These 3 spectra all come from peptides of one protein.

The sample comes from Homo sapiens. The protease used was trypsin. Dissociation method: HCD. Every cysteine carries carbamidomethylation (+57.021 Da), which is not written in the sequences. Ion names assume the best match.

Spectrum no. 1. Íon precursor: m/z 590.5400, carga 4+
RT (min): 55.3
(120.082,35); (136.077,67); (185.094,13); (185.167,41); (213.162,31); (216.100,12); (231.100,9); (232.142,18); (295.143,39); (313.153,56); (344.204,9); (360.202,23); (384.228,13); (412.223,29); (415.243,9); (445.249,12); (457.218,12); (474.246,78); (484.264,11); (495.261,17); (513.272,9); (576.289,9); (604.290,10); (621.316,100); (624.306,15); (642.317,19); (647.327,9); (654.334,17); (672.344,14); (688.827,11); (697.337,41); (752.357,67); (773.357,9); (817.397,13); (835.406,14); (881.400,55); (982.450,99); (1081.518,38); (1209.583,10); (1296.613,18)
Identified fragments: y2+ (232.142), y3+ (360.202), y4+ (474.246), y5+ (621.316), y6+ (752.357), y7+ (881.400), y8+ (982.450), y9+ (1081.518), y10+ (1209.583), y11+ (1296.613), y12++ (697.337), y14++ (835.406), b2+ (213.162), b3+ (344.204), b4+ (415.243), y4-NH3+ (457.218), y5-NH3+ (604.290), y12-NH3++ (688.827), b5-H2O+ (484.264), b7-H2O+ (672.344), a2+ (185.167), internal PS (185.094), internal SQ (216.100), internal TE (231.100), internal PSQ-H2O (295.143), internal PSQ (313.153), internal PSQV (412.223), internal PSQVT (513.272), internal PSQVTE (642.317), imm. F (120.082), imm. Y (136.077)
Putative peptide: VLMASTSYLPSQVTEMFNQGR
Match confidence: 90%
Alternatives: nothing close

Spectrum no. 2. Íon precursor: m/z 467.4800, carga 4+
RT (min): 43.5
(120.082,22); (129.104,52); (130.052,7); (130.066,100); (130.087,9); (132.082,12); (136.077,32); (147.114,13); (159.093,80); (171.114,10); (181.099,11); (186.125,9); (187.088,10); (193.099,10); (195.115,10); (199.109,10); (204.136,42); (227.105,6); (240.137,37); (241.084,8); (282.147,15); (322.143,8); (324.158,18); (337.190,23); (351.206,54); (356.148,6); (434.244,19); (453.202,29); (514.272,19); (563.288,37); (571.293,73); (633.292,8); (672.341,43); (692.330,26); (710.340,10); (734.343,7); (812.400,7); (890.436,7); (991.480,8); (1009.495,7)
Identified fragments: y1+ (147.114), y2+ (204.136), y3+ (351.206), y4+ (514.272), y5+ (571.293), y6+ (672.341), b6+ (710.340), b9+ (1009.495), y1-H2O+ (129.104), y1-NH3+ (130.087), y2-H2O+ (186.125), b2-H2O+ (240.137), b3-H2O+ (337.190), b4-H2O+ (434.244), b5-H2O+ (563.288), b5-H2O++ (282.147), b6-H2O+ (692.330), b8-H2O+ (890.436), b9-H2O+ (991.480), internal PT-CO (171.114), internal PT-H2O (181.099), internal PP (195.115), internal PT (199.109), internal PE (227.105), internal TGY (322.143), internal PPE (324.158), internal PEE (356.148), internal PPEE (453.202), imm. F (120.082), imm. Y (136.077), imm. W (159.093)
Putative peptide: EKPPEEPTTWTGYFGK
Match confidence: 99%
Alternatives: nothing close

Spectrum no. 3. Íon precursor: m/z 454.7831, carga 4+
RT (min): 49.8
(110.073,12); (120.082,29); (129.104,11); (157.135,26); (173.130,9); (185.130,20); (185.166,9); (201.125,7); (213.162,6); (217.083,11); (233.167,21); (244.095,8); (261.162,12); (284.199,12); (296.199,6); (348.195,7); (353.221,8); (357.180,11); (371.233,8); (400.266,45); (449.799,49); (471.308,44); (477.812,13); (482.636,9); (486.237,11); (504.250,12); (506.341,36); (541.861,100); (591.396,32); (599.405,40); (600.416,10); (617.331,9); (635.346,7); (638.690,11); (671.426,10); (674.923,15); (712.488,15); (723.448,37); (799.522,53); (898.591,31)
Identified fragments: y3+ (400.266), y4+ (471.308), y5+ (599.405), y6+ (712.488), y7+ (799.522), y8+ (898.591), y8++ (449.799), y9++ (506.341), y10++ (541.861), y11++ (591.396), b2+ (261.162), b3+ (348.195), b6+ (635.346), y1-H2O+ (129.104), b5-H2O+ (504.250), b6-H2O+ (617.331), a2+ (233.167), internal AI-CO (157.135), internal SL-CO (173.130), internal AI (185.130), internal LV-CO (185.166), internal SL (201.125), internal LV (213.162), internal LVA (284.199), internal SLVA (371.233), imm. F (120.082)
Putative peptide: LFSSSLVAIVSLKAPRK
Match confidence: 99%
Alternatives: nothing close

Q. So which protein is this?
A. WD repeat domain phosphoinositide-interacting protein 2 (WIPI2, Q9Y4P8).

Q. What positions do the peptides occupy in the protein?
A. LFSSSLVAIVSLKAPRK (82-98), EKPPEEPTTWTGYFGK (282-297), VLMASTSYLPSQVTEMFNQGR (298-318).

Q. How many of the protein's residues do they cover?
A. The sequence coverage is 54 of 454 residues, equal to 12%.